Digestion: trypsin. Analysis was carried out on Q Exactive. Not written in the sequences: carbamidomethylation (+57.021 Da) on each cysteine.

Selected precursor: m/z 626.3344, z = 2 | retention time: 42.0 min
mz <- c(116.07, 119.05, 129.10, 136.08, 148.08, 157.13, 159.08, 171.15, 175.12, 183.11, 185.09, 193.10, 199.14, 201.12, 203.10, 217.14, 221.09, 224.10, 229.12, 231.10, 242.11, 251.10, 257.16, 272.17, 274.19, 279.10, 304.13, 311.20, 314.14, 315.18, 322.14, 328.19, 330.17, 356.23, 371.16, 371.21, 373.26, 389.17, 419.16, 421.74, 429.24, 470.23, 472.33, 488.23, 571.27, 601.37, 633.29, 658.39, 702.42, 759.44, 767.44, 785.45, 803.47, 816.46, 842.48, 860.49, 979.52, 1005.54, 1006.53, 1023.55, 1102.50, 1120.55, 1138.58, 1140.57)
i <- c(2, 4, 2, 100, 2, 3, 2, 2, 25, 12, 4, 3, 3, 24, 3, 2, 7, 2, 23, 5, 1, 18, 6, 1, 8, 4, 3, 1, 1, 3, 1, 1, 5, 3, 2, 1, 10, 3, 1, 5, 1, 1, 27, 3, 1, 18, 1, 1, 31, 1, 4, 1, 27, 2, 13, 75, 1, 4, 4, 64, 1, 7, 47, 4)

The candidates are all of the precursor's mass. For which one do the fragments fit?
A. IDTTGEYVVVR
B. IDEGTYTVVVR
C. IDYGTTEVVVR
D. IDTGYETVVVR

Candidate C. b and y ions with a match: 9 for A, 7 for B, 11 for C and 9 for D.

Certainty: confident, 99%
Annotation: 136.08 is Y immonium; 860.49 is y8; 1023.55 is y9; 1138.58 is y10; 702.42 is y6; 472.33 is y4; 803.47 is y7; 175.12 is y1; 201.12 is a2; 229.12 is b2; 251.10 is internal-DY-CO; 601.37 is y5; 842.48 is y8-H2O; 373.26 is y3; 274.19 is y2; 221.09 is internal-YG; 257.16 is y2-NH3; 231.10 is internal-TE; 421.74 is y8-H2O²⁺; 330.17 is internal-TEV; 279.10 is internal-DY; 1006.53 is y9-NH3; 1005.54 is y9-H2O; 185.09 is internal-TT-H2O; 199.14 is internal-VV; 389.17 is internal-GTTE; 356.23 is y3-NH3; 304.13 is internal-YGT-H2O; 193.10 is internal-YG-CO; 203.10 is internal-TT; 171.15 is internal-VV-CO; 159.08 is internal-GT; 633.29 is b6-H2O; 429.24 is internal-TEVV; 785.45 is y7-H2O; 322.14 is internal-YGT; 328.19 is internal-EVV